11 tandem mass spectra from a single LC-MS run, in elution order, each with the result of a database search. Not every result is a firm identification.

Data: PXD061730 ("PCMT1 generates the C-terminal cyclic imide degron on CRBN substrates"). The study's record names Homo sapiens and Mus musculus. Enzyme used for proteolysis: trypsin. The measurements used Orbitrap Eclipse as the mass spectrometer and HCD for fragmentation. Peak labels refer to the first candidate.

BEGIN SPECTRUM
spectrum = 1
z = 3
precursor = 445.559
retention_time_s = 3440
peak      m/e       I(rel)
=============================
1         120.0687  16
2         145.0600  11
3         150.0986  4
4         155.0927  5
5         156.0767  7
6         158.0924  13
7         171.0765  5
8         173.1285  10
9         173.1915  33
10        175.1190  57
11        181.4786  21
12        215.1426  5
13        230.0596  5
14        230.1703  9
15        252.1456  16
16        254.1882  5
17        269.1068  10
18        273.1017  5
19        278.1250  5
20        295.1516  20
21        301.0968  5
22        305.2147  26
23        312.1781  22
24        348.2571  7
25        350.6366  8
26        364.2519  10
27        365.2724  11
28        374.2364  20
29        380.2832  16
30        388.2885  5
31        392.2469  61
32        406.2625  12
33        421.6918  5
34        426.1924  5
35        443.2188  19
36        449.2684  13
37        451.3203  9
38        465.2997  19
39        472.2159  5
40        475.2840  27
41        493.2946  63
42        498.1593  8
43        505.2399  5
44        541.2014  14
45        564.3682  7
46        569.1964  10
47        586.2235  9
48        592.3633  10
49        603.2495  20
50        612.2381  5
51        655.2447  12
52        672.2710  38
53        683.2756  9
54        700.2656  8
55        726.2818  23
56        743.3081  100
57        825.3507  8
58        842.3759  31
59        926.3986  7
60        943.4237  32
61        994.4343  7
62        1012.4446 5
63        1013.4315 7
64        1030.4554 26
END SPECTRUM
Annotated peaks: y1 +R at 175.12; y2 +H at 312.18; y3 +M at 443.22; y4 +C(+57.02) at 603.25; y5 +S(-18.01) at 672.27; y6 +A at 743.31; y7 +V at 842.38; y7 2+ at 421.69; y8 +T at 943.42; y8 2+ at 472.22; b1 +(+304.21)-S at 392.25; b2 +T at 493.29; b3 +V at 592.36; y1-NH3 at 158.09; y2-NH3 at 295.15; y3-NH3 at 426.19; y4-NH3 at 586.22; y5-NH3 at 655.24; y6-NH3 at 726.28; y7-NH3 at 825.35; y8-NH3 at 926.40; b2-H2O at 475.28; a1 at 364.25; a2 at 465.30; a3 at 564.37; internal S(-18.01)C(+57.02) at 230.06; internal MH at 269.11; internal AS(-18.01)C(+57.02) at 301.10; internal S(-18.01)C(+57.02)MH at 498.16; whole tag at 305.21
Peptide: (+304.21)-STVAS(-18.01)C(+57.02)MHR 90%
Calculated mass: 1333.6556 Da; Measured neutral mass: 1333.655 Da; Stretches of unproven order: none

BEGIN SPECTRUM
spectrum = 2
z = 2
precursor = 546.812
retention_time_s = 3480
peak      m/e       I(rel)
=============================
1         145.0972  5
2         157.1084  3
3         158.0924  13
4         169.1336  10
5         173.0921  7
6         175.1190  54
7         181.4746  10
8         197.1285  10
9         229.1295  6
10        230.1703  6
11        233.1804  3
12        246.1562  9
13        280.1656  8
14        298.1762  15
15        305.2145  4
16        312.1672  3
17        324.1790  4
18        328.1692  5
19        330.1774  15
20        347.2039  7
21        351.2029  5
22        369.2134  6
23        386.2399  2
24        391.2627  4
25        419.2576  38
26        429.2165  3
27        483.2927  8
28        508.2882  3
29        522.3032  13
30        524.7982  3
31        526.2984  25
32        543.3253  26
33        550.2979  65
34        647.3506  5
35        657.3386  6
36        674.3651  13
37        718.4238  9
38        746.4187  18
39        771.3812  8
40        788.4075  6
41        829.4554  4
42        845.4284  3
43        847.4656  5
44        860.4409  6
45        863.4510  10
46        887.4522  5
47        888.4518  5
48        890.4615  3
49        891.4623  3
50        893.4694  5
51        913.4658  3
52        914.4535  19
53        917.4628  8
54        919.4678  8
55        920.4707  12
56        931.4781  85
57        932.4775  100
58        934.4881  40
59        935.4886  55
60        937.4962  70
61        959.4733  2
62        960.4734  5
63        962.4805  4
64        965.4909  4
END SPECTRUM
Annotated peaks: y1 +R at 175.12; y2 +A at 246.16; y3 +T at 347.20; y5 +PV at 543.33; y6 +M at 674.37; b1 +(+304.21)-N at 419.26; b2 +M at 550.30; b3 +P at 647.35; b4 +V at 746.42; b5 +T at 847.47; y1-H2O at 157.11; y1-NH3 at 158.09; y2-NH3 at 229.13; y3-NH3 at 330.18; y5-NH3 at 526.30; y6-NH3 at 657.34; b5-H2O at 829.46; a1 at 391.26; a2 at 522.30; a4 at 718.42; internal PVT-H2O at 280.17; internal PVT at 298.18; internal MPV at 328.17; internal PVTA at 369.21; internal MPVT at 429.22; whole tag at 305.21
Peptide: (+304.21)-NMPVTAR 99%
Calculated mass: 1091.6082 Da; Measured neutral mass: 1091.609 Da; Stretches of unproven order: none

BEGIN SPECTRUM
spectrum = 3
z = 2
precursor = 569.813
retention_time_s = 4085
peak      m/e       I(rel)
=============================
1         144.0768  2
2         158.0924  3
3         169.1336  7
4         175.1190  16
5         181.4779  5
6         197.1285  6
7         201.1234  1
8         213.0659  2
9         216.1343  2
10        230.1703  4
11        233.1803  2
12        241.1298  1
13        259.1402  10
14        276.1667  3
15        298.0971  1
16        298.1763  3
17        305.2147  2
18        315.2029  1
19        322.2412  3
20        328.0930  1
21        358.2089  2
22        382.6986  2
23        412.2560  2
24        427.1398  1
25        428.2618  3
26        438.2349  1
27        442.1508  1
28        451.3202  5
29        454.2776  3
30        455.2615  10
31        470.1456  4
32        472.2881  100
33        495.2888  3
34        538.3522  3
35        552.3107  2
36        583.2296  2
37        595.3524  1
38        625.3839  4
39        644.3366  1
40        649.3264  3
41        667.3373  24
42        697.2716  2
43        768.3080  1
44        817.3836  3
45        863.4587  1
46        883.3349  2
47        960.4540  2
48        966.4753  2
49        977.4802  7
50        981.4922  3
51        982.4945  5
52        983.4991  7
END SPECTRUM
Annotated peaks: y1 +R at 175.12; y2 +T at 276.17; y4 +PV at 472.29; y6 +GD at 644.34; b1 +(+304.21)-W(+3.99) at 495.29; b2 +G at 552.31; b3 +D at 667.34; b5 +PV at 863.46; y1-NH3 at 158.09; y2-NH3 at 259.14; y3-NH3 at 358.21; y4-H2O at 454.28; y4-NH3 at 455.26; b3-H2O at 649.33; internal PV-CO at 169.13; internal PV at 197.13; internal VT at 201.12; internal PVT at 298.18; whole tag at 305.21
Peptide: (+304.21)-W(+3.99)GDPVTR 90%
Calculated mass: 1137.6103 Da; Measured neutral mass: 1137.611 Da; Stretches of unproven order: P4-V5

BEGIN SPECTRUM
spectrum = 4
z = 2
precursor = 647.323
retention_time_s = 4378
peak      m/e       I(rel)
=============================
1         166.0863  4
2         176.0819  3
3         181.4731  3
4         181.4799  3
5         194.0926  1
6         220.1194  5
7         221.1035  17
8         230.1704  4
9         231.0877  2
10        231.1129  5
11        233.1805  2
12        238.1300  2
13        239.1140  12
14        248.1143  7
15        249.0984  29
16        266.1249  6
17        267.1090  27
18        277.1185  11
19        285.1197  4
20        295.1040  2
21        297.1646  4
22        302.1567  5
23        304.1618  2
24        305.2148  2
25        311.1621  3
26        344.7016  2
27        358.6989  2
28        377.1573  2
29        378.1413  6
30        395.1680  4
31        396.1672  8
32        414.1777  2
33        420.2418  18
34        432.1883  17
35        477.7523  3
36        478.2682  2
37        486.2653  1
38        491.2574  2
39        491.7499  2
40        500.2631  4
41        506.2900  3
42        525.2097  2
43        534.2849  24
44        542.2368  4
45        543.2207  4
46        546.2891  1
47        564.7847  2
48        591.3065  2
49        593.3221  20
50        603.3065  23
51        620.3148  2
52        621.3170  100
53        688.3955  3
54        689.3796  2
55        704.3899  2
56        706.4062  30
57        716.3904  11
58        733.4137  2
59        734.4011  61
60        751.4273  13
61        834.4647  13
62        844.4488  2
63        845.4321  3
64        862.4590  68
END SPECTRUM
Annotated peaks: y1 +F at 166.09; y3 +HE at 432.19; b1 +(+304.21)-D at 420.24; b2 +N at 534.28; b3 +S at 621.32; b4 +I at 734.40; b5 +Q at 862.46; b6 2+ +H at 500.26; b7 2+ +E at 564.78; y2-H2O at 277.12; y3-H2O at 414.18; y4-H2O at 542.24; y4-NH3 at 543.22; b3-H2O at 603.31; b4-H2O at 716.39; b5-H2O at 844.45; b5-NH3 at 845.43; b6-H2O 2+ at 491.26; b6-NH3 2+ at 491.75; a2 at 506.29; a3 at 593.32; a4 at 706.41; a5 at 834.46; internal QH-CO at 238.13; internal HE-CO at 239.11; internal HE-H2O at 249.10; internal QH at 266.12; internal HE at 267.11; internal QHE-H2O at 377.16; internal QHE at 395.17; whole tag at 305.21
Peptide: (+304.21)-DNSIQHEF 99%
Calculated mass: 1292.6322 Da; Measured neutral mass: 1292.631 Da; Stretches of unproven order: none

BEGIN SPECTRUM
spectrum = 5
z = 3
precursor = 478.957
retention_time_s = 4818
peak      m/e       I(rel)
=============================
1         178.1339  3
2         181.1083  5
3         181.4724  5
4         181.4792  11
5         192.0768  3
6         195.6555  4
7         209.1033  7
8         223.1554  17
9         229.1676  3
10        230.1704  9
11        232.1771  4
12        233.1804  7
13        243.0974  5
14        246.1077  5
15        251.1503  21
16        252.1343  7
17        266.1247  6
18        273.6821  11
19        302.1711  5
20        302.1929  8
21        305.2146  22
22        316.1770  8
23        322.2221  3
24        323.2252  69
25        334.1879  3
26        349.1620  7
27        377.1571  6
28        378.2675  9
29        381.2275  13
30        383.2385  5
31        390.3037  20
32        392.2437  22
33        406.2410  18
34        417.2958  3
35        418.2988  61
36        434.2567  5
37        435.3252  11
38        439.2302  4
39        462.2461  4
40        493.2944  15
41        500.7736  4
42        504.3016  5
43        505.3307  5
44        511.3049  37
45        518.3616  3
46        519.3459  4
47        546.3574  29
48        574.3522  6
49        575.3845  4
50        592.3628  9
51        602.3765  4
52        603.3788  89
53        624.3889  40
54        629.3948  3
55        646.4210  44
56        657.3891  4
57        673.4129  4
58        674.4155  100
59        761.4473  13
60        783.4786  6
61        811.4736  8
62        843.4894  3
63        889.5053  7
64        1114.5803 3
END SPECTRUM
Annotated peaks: y6 at 889.51; b1 +(+304.21)-L at 418.30; b2 +Q at 546.36; b3 +G at 603.38; y7-NH3 2+ at 500.77; a1 at 390.30; a2 at 518.36; a3 at 575.38; whole tag at 305.21
Peptide: (+304.21)-LQGT(-18.01)PSNK(+304.21) 45%; or (+304.21)-LQGTPS(-18.01)NK(+304.21) 40%
The doubt is over which residue is modified.
Measured neutral mass: 1433.849 Da

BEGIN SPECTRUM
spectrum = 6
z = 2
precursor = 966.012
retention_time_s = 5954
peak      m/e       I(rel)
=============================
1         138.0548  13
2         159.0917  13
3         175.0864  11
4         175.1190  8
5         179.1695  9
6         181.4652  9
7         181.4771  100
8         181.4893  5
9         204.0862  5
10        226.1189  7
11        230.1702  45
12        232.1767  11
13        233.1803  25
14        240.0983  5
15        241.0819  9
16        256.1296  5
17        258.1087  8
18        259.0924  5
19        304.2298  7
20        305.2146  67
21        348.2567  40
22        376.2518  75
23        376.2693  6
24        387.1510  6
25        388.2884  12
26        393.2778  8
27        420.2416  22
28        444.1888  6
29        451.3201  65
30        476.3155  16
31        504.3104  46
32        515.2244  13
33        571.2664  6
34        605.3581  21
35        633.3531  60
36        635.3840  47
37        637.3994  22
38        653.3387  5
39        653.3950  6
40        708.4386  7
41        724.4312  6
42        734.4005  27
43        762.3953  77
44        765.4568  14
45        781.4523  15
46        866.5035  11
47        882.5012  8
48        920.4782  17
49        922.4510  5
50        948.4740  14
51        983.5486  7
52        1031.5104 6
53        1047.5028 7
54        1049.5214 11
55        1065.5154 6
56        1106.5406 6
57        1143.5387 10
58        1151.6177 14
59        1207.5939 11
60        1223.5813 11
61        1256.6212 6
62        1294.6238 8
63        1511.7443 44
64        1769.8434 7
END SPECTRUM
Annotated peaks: -
Peptide: no peptide assigned
Measured neutral mass: 1930.009 Da

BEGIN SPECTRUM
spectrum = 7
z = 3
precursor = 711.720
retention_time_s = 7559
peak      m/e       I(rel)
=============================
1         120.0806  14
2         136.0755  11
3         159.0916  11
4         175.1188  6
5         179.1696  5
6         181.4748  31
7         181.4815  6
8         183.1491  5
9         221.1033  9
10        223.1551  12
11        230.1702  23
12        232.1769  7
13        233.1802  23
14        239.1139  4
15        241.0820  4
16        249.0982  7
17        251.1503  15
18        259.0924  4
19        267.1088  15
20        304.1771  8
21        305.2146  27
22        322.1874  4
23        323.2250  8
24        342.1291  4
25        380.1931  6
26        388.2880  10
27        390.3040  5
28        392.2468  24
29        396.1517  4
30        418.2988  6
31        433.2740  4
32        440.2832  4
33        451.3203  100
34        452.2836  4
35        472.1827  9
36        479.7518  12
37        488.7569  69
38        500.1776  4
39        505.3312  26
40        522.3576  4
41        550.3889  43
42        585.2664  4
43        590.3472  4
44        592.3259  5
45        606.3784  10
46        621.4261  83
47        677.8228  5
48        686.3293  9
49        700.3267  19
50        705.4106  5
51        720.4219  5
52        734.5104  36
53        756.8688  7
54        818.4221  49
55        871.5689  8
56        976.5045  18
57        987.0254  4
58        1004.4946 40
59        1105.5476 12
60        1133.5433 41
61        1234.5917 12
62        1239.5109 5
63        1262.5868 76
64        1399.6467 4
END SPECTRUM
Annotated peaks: y1 +K(+304.21) at 451.32; y2 +V at 550.39; y3 +A at 621.43; y4 +L at 734.51; y5 +H at 871.57; b1 +(+304.21)-S at 392.25; b2 +L at 505.33; b3 +T at 606.38; b5 +N(-17.03)D at 818.42; b6 +W at 1004.49; b7 +E at 1133.54; b8 +E at 1262.59; b9 +H at 1399.65; b9 2+ at 700.33; b10 2+ +L at 756.87; a6 at 976.50; a7 at 1105.55; a8 at 1234.59; internal HL-CO at 223.16; internal EH-CO at 239.11; internal EE-H2O at 241.08; internal EH-H2O at 249.10; internal HL at 251.15; internal EE at 259.09; internal EH at 267.11; internal HLA at 322.19; internal EHL at 380.19; internal EEH at 396.15; internal TN(-17.03)DW at 500.18; immonium W at 159.09; whole tag at 305.21
Peptide: (+304.21)-SLTN(-17.03)DWEEHLAVK(+304.21) 55%; or another sequence or form 45%
Measured neutral mass: 2132.138 Da

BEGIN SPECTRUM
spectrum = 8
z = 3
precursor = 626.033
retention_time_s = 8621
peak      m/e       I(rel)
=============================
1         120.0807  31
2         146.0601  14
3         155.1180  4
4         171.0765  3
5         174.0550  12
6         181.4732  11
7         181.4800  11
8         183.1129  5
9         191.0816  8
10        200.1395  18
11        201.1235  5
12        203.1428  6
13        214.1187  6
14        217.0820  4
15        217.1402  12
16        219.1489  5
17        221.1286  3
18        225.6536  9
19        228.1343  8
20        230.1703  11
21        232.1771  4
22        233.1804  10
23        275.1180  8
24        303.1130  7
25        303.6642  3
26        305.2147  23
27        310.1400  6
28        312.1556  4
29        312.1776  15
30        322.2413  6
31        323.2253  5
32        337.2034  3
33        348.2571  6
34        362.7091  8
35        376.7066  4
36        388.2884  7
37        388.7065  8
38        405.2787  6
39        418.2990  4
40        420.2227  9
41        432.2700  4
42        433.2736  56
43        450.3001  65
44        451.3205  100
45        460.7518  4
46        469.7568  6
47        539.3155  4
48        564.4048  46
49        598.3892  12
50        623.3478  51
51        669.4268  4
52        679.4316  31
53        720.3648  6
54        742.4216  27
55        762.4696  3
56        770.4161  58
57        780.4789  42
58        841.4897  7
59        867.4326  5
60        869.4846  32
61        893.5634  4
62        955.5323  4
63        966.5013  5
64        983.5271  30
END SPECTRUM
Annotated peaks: y1 +K(+304.21) at 451.32; y2 +I at 564.40; y3 +D at 679.43; y4 +T at 780.48; y5 +I at 893.56; b1 +(+304.21)-Q at 433.27; b2 +W(+3.99) at 623.35; b3 +F at 770.42; b4 +V at 869.48; b5 +N at 983.53; y4-H2O at 762.47; b5-NH3 at 966.50; a1 at 405.28; a3 at 742.42; a4 at 841.49; a5 at 955.53; internal NI-CO at 200.14; internal VN at 214.12; internal TD at 217.08; internal NI at 228.13; immonium F at 120.08; whole tag at 305.21
Peptide: (+304.21)-QW(+3.99)FVNITDIK(+304.21) 90%
Calculated mass: 1875.0751 Da; Measured neutral mass: 1875.077 Da; Stretches of unproven order: none

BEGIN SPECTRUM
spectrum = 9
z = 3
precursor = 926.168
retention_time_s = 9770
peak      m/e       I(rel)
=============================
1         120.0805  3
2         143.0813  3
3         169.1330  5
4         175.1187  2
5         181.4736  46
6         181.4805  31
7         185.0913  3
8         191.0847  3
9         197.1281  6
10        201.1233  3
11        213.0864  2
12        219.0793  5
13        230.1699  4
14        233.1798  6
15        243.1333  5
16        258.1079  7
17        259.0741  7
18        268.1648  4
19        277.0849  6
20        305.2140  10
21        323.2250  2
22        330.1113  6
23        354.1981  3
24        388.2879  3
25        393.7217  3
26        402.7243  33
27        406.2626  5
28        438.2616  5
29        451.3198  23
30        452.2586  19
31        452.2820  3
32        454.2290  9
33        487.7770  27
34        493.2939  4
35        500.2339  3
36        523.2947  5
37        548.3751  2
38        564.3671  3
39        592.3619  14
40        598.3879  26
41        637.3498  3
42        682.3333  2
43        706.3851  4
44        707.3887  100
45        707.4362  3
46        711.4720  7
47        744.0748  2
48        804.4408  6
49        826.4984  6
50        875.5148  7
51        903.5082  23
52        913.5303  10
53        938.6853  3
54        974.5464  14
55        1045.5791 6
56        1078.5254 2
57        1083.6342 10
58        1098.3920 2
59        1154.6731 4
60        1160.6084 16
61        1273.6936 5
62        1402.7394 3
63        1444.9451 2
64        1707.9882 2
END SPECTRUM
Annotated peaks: y1 +K(+304.21) at 451.32; y2 +F at 598.39; y3 +I at 711.47; y4 +D at 826.50; y5 +S at 913.53; y7 +GL at 1083.63; y8 +A at 1154.67; b1 +(+304.21)-T at 406.26; b2 +S at 493.29; b3 +V at 592.36; b4 +D at 707.39; b5 +P at 804.44; b6 +V at 903.51; b7 +A at 974.55; b8 +A at 1045.58; b9 +D at 1160.61; b10 +L at 1273.69; b11 +E at 1402.74; a3 at 564.37; a6 at 875.51; internal AA at 143.08; internal PV-CO at 169.13; internal DP-CO at 185.09; internal M(+15.99)A-CO at 191.08; internal PV at 197.13; internal LS at 201.12; internal DP at 213.09; internal M(+15.99)A at 219.08; internal LE at 243.13; internal AAD at 258.11; internal EM(+15.99)-H2O at 259.07; internal PVA at 268.16; internal EM(+15.99) at 277.08; internal PVAAD at 454.23; immonium F at 120.08; whole tag at 305.21
Peptide: (+304.21)-TSVDPVAADLEM(+15.99)AAGLSDIFK(+304.21) at M+2 99%
Calculated mass: 2773.4705 Da; Measured neutral mass: 2775.482 Da (M+2 peak); Stretches of unproven order: M12-A13, G15-L16

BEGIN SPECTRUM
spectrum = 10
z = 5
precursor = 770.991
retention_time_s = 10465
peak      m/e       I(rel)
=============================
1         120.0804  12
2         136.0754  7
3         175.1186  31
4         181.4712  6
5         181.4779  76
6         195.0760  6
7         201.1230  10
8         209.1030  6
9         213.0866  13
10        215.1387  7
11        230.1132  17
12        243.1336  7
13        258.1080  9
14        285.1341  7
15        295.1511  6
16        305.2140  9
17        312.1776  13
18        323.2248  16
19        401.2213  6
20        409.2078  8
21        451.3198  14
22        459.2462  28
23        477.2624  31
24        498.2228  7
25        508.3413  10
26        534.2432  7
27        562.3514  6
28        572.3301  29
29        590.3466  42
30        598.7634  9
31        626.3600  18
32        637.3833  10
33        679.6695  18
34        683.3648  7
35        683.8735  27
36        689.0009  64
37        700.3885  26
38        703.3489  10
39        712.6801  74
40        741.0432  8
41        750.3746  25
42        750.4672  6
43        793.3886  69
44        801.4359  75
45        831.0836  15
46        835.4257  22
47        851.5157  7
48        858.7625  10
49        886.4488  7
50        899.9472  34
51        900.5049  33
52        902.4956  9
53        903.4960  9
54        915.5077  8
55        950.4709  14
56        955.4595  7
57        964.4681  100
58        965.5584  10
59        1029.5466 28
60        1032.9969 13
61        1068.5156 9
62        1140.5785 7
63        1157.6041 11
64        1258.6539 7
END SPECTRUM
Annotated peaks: y1 +R at 175.12; y2 +H at 312.18; y3 +F at 459.25; y4 +L at 572.33; y5 +Q at 700.39; y6 +T at 801.44; y6 2+ at 401.22; y7 +V at 900.50; y8 +E at 1029.55; y9 +Q at 1157.60; y10 +T at 1258.65; b8 2+ at 626.36; b9 2+ +D at 683.87; b12 2+ +SSE at 835.43; b13 2+ +E at 899.95; b14 2+ +E at 964.47; b15 2+ +H at 1033.00; b15 3+ at 689.00; b16 2+ +A at 1068.52; b16 3+ at 712.68; b17 3+ +I at 750.37; b18 3+ +E at 793.39; b19 3+ +I at 831.08; y2-NH3 at 295.15; y5-NH3 at 683.36; y9-NH3 at 1140.58; b14-H2O 2+ at 955.46; internal VT at 201.12; internal HA at 209.10; internal TL at 215.14; internal TQ at 230.11; internal IE at 243.13; internal QE at 258.11; internal FH at 285.13; immonium F at 120.08; whole tag at 305.21
Peptide: (+304.21)-HLNRPTLDDSSEEEHAIEITTQEVTQLFHR at M+1 99%
Calculated mass: 3848.9254 Da; Measured neutral mass: 3849.919 Da (M+1 peak); Stretches of unproven order: H1-D8, S10-E12

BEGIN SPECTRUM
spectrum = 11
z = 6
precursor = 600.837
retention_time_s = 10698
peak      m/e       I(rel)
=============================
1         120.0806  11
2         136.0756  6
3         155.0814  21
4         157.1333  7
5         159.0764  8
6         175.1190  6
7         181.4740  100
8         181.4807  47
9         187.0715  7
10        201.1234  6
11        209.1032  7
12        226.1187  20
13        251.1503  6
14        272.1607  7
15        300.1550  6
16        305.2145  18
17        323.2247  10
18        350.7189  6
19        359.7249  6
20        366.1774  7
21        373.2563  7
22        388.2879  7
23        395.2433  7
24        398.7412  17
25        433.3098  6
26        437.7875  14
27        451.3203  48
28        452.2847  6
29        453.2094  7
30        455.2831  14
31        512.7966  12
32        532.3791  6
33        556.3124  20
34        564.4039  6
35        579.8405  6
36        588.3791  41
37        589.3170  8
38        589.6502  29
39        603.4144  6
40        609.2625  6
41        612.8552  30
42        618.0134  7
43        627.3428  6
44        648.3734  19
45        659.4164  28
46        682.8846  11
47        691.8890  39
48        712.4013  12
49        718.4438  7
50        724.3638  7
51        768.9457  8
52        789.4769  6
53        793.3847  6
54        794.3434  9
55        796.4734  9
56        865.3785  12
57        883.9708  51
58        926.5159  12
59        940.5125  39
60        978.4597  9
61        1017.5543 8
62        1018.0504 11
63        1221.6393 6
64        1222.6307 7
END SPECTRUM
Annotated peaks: y1 +K(+304.21) at 451.32; y2 +H at 588.38; y3 +A at 659.42; y4 +H at 796.47; y4 2+ at 398.74; y5 2+ +L at 455.28; y6 2+ +D at 512.80; y7 2+ +S at 556.31; y8 2+ +L at 612.86; y9 2+ +A at 648.37; y10 2+ +S at 691.89; b1 +(+304.21)-K at 433.31; b2 +V at 532.38; b3 +A at 603.41; b4 +D at 718.44; b4 2+ at 359.72; b5 +A at 789.48; b5 2+ at 395.24; b9 2+ at 579.84; b12 2+ +AGH at 712.40; b13 2+ +L at 768.95; b15 2+ +DD at 883.97; b15 3+ at 589.65; b16 2+ +L at 940.51; b16 3+ at 627.34; b18 2+ +PG at 1017.55; y10-H2O 2+ at 682.88; b4-H2O 2+ at 350.72; internal PG at 155.08; internal SA at 159.08; internal AD at 187.07; internal LS at 201.12; internal HA at 209.10; internal PGA at 226.12; internal HL at 251.15; internal ALS at 272.16; internal DAL at 300.16; internal HLD at 366.18; internal SDLH at 453.21; whole tag at 305.21; b18 2+ iso1 at 1018.05
Peptide: (+304.21)-KVADALANAAGHLDDLPGALSALSDLHAHK(+304.21) 95%
Calculated mass: 3598.9717 Da; Measured neutral mass: 3598.978 Da; Stretches of unproven order: L6-A9, A10-H12, P17-G18, A19-L20